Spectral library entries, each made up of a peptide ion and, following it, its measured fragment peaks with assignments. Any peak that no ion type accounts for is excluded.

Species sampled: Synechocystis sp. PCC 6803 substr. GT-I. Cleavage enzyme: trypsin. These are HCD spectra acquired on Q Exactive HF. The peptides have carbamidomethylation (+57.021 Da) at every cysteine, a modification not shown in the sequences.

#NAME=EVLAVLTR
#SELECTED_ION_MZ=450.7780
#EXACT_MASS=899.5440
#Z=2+
[72.081 575] "imm(V)"
[74.061 44] "imm(T)"
[86.097 999] "imm(L/I)"
[157.133 40] "internal-LA-CO"
[158.093 31] "y1-NH3"
[171.113 10] "internal-AV"
[175.119 131] "y1"
[185.128 39] "internal-LA"
[185.165 34] "internal-VL-CO"
[187.144 50] "internal-LT-CO"
[201.124 186] "a2"
[211.108 19] "b2-H2O"
[213.160 10] "internal-VL"
[215.139 46] "internal-LT"
[229.119 67] "b2"
[276.167 20] "y2"
[324.192 80] "b3-H2O"
[389.251 118] "y3"
[395.229 27] "b4-H2O"
[488.319 138] "y4"
[559.356 168] "y5"
[672.439 113] "y6"
Probability correct: 99%

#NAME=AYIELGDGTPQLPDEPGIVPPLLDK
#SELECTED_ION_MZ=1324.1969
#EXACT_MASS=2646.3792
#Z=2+
[226.119 42] "internal-PQ"
[235.108 44] "b2"
[243.134 32] "internal-IE"
[262.139 25] "y2"
[308.197 15] "internal-PPL"
[339.203 42] "internal-PQL"
[348.192 49] "b3"
[375.224 28] "y3"
[406.197 17] "internal-YIE"
[421.280 35] "internal-PPLL"
[477.234 89] "b4"
[536.308 53] "internal-PPLLD"
[551.283 15] "internal-PQLPD"
[562.324 23] "a5"
[585.360 54] "y5"
[590.318 40] "b5"
[609.287 21] "internal-PDEPGI"
[647.339 15] "b6"
[664.401 64] "y6-H2O"
[680.321 45] "internal-PQLPDE"
[682.413 999] "y6"
[762.369 25] "b7"
[781.482 102] "y7"
[819.387 20] "b8"
[864.477 26] "y16^2"
[892.438 19] "a9"
[893.437 20] "a9 isotope"
[902.426 69] "b9-H2O"
[920.435 109] "b9"
[1029.536 15] "y20^2"
[1048.643 135] "y10"
[1127.536 22] "b11-H2O"
[1145.545 28] "b11"
[1177.682 43] "y11"
[1240.623 54] "b12-H2O"
[1258.633 75] "b12"
[1389.763 296] "y13"
[1502.850 52] "y14"
[1727.958 296] "y16"
[1886.034 26] "y18"
[1948.971 19] "b19-NH3"
[2058.068 23] "y20"
[2059.080 36] "y20 isotope"
Probability correct: 99%

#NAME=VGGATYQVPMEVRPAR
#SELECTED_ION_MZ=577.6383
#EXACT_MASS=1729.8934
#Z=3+
[129.102 54] "a2"
[136.076 86] "imm(Y)"
[141.102 166] "internal-PA-CO"
[157.097 168] "b2"
[169.097 82] "internal-PA"
[175.119 38] "y1"
[186.087 57] "internal-GGA"
[186.124 903] "a3"
[214.119 999] "b3"
[257.161 65] "a4"
[285.156 455] "b4"
[292.129 94] "internal-YQ"
[299.693 96] "y5^2"
[478.261 650] "y8^2"
[527.797 316] "y9^2"
[583.313 82] "y10-NH3^2"
[591.824 653] "y10^2"
[673.356 679] "y11^2"
[723.880 683] "y12^2"
[787.909 300] "y14^2"
[807.414 52] "y15-H2O^2"
[816.419 769] "y15^2"
[938.490 95] "y8-NH3"
[955.514 210] "y8"
Probability correct: 99%

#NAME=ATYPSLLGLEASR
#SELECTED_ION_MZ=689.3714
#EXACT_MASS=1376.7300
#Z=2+
[136.076 999] "imm(Y)"
[145.097 46] "a2"
[155.081 51] "b2-H2O"
[157.097 51] "internal-PS-CO"
[167.082 33] "internal-PS-H2O"
[173.092 66] "b2"
[173.129 13] "internal-SL-CO"
[175.119 40] "y1"
[185.092 110] "internal-PS"
[201.123 21] "internal-SL"
[233.129 34] "internal-YP-CO"
[261.123 36] "internal-YP"
[262.151 21] "y2"
[280.166 100] "internal-PSL-H2O"
[298.176 153] "internal-PSL"
[318.145 181] "b3-H2O"
[330.146 15] "internal-YPS-H2O"
[333.188 66] "y3"
[336.155 12] "b3"
[348.156 14] "internal-YPS"
[411.260 47] "internal-PSLL"
[461.240 17] "internal-YPSL"
[462.230 73] "y4"
[512.792 22] "y10-H2O^2"
[521.799 411] "y10^2"
[575.315 75] "y5"
[603.330 152] "y11^2"
[615.313 23] "b6-H2O"
[632.336 563] "y6"
[728.398 18] "b7-H2O"
[745.420 400] "y7"
[858.505 167] "y8"
[927.529 16] "y9-H2O"
[945.537 255] "y9"
[1024.583 25] "y10-H2O"
[1042.590 868] "y10"
[1205.653 59] "y11"
Probability correct: 99%

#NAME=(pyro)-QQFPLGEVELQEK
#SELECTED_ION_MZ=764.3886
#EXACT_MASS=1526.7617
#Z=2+
[120.081 699] "imm(F)"
[129.102 28] "y1-H2O"
[130.087 38] "y1-NH3"
[147.113 98] "y1"
[183.149 575] "internal-PL-CO"
[211.144 158] "internal-PL"
[212.104 46] "a2"
[229.118 29] "internal-EV"
[240.098 334] "b2"
[245.129 26] "internal-FP"
[258.144 90] "y2-H2O"
[268.166 61] "internal-PLG"
[276.156 98] "y2"
[359.172 52] "a3"
[386.204 43] "y3-H2O"
[387.166 429] "b3"
[387.190 32] "y3-NH3"
[397.208 227] "internal-PLGE"
[404.214 117] "y3"
[415.237 33] "internal-FPLG"
[456.225 35] "a4"
[484.221 193] "b4"
[496.278 44] "internal-PLGEV"
[517.297 186] "y4"
[569.309 56] "a5"
[571.309 579] "y10^2"
[597.306 96] "b5"
[625.318 47] "internal-PLGEVE"
[628.333 32] "y5-H2O"
[644.843 147] "y11^2"
[646.341 166] "y5"
[654.323 31] "b6"
[745.408 290] "y6"
[874.451 57] "y7"
[931.474 999] "y8"
[1044.561 233] "y9"
[1141.609 510] "y10"
Probability correct: 99%